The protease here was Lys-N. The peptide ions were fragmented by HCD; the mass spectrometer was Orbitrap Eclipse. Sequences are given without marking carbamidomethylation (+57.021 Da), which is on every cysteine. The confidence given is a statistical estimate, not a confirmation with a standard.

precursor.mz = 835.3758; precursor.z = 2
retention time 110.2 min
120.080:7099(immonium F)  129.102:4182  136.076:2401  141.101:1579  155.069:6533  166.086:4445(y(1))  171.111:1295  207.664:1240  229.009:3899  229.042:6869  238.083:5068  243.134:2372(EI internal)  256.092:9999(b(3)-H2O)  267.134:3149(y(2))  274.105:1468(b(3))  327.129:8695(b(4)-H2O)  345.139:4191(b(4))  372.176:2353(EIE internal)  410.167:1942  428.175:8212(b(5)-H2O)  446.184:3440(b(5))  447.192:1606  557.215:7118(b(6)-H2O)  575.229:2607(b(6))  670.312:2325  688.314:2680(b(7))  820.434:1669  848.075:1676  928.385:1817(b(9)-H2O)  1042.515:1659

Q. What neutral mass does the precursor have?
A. 1668.737 Da [(m/z − 1.00728) × 2].

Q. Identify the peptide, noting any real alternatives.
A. [Acetyl]-GSSATEIEELENTTF, 0.99

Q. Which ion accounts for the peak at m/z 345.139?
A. mz=345.139; ion=b(4); description=the first 4 residues (GSSA), charge 1+

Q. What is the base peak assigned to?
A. You are looking at b(3)-H2O at m/z 256.092, which corresponds to the first 3 residues (GSS), charge 1+ after loss of water.

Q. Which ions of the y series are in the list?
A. y1 and y2.